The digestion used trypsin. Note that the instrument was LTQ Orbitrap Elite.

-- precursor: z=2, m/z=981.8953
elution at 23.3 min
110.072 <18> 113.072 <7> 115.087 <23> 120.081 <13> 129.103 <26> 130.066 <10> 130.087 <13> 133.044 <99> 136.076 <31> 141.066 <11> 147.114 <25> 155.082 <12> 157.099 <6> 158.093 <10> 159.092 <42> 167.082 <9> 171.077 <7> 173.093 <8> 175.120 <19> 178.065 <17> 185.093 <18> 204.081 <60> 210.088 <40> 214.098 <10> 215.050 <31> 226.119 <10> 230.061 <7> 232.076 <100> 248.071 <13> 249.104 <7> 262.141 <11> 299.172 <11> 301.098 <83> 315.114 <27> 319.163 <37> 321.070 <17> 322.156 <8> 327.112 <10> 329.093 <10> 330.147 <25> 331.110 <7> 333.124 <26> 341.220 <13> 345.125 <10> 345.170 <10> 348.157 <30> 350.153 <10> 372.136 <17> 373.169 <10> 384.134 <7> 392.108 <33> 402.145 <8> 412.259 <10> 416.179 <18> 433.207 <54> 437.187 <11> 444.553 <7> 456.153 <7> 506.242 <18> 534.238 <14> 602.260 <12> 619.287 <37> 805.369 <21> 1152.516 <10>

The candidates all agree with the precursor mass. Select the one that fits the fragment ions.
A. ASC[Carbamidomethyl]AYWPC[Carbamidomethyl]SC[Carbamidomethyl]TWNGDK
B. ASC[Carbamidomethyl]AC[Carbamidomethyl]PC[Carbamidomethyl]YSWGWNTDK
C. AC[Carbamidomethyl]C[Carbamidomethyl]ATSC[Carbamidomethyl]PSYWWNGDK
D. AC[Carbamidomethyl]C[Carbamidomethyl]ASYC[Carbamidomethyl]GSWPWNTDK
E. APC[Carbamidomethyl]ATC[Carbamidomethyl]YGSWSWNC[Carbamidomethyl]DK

C.

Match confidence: 0.99
Fragment matches: 147.114: y1 +K, 262.141: y2 +D, 319.163: y3 +G, 433.207: y4 +N, 619.287: y5 +W, 805.369: y6 +W, 1152.516: y9 +PSY, 232.076: b2 +AC[Carbamidomethyl], 392.108: b3 +C[Carbamidomethyl], 129.103: y1-H2O, 130.087: y1-NH3, 416.179: y4-NH3, 602.260: y5-NH3, 204.081: a2, 315.114: int(C[Carbamidomethyl]AT-H2O), 327.112: int(SC[Carbamidomethyl]P-H2O), 330.147: int(PSY-H2O), 333.124: int(C[Carbamidomethyl]AT), 345.125: int(SC[Carbamidomethyl]P), 348.157: int(PSY), 437.187: int(SYW), 534.238: int(PSYW), 133.044: imm C(cam), 136.076: imm Y, 159.092: imm W